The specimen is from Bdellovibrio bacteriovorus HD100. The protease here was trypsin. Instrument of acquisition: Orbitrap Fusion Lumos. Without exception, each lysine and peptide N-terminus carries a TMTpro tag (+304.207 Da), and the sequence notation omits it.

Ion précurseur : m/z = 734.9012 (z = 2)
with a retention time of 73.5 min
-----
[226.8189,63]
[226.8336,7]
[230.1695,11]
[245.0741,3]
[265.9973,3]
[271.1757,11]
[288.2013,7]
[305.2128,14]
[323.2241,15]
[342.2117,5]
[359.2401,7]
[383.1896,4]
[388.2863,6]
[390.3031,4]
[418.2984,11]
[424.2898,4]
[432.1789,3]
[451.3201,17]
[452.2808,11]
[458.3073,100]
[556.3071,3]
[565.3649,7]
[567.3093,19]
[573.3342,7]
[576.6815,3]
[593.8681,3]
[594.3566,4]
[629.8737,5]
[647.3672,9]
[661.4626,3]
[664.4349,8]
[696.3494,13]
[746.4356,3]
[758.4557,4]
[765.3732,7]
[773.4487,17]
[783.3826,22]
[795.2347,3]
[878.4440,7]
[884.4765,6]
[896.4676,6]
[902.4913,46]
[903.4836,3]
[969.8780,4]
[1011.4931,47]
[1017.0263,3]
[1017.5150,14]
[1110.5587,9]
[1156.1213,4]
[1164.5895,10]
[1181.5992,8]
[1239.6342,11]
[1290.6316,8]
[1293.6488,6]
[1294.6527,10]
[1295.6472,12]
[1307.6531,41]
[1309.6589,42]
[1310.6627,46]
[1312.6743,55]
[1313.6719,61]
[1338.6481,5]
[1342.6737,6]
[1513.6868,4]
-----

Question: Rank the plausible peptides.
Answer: FDESIDVALR (near certain, 99%)

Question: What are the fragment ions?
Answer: int DE at 245.0741, y2-NH3 at 271.1757, y2 at 288.2013, cleaved tag at 305.2128, y3-NH3 at 342.2117, y3 at 359.2401, a1 at 424.2898, b1 at 452.2808, y4 at 458.3073, y5-NH3 at 556.3071, b2 at 567.3093, y5 at 573.3342, b3 at 696.3494, b4-H2O at 765.3732, y7 at 773.4487, b4 at 783.3826, y8-H2O at 884.4765, b5 at 896.4676, y8 at 902.4913, b6 at 1011.4931, y9 at 1017.5150, b7 at 1110.5587, b8 at 1181.5992

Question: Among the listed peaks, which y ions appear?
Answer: y2, y3, y4, y5, y7, y8 and y9.